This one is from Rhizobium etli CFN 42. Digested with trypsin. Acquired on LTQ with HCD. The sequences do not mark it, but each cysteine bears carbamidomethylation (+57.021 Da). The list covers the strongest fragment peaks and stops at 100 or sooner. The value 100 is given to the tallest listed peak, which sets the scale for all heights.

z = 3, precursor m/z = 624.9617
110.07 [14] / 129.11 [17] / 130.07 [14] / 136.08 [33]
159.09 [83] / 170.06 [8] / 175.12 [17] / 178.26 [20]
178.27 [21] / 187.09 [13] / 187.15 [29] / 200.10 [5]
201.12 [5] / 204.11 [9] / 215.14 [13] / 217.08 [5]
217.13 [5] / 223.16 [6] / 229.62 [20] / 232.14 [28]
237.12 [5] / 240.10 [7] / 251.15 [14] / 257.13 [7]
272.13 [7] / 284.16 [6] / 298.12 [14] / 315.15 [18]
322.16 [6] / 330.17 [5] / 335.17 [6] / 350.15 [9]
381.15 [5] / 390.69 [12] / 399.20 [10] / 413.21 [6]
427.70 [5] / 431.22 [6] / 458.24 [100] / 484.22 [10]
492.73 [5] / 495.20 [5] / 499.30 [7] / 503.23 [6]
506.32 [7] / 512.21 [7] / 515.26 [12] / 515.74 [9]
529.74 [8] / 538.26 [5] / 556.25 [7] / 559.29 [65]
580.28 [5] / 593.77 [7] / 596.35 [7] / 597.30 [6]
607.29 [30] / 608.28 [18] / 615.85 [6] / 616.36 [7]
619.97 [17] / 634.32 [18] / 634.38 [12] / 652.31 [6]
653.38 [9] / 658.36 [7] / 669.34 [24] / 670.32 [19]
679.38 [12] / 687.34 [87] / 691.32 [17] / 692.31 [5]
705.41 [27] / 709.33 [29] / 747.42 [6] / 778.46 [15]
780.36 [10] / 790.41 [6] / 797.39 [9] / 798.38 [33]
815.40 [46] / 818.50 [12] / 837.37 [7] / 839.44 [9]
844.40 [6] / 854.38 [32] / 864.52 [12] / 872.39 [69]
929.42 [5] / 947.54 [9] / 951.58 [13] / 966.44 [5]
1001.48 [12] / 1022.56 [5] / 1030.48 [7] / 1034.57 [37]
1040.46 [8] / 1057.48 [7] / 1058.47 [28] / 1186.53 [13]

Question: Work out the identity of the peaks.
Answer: 110.07 [imm. H], 136.08 [imm. Y], 159.09 [imm. W], 175.12 [y1], 187.15 [internal LT-28], 215.14 [internal LT], 229.62 [y4^2+], 232.14 [y2], 257.13 [internal QQ], 315.15 [internal WQ], 322.16 [internal YW-28], 335.17 [y6-18^2+], 350.15 [internal YW], 381.15 [b4], 399.20 [y7-18^2+], 427.70 [b8-18^2+], 458.24 [y4], 492.73 [y8-17^2+], 495.20 [b5], 529.74 [b9^2+], 559.29 [y5], 593.77 [b10^2+], 608.28 [b6], 669.34 [y6-18], 670.32 [y6-17], 687.34 [y6], 691.32 [b7-18], 709.33 [b7], 797.39 [y7-18], 798.38 [y7-17], 815.40 [y7], 844.40 [a8], 854.38 [b8-18], 872.39 [b8], 1001.48 [y8], 1030.48 [a9], 1040.46 [b9-18], 1058.47 [b9], 1186.53 [b10]

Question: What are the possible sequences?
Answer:
  GEGHNLTYWQQTPEGR: 99%

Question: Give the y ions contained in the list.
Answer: y1, y2, y4, y5, y6, y7 and y8.

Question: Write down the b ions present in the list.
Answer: b4, b5, b6, b7, b8, b9 and b10.

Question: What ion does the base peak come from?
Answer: For m/z 458.24, the assignment is y4: the last 4 residues (PEGR), charge 1+.

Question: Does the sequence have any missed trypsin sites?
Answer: It has none.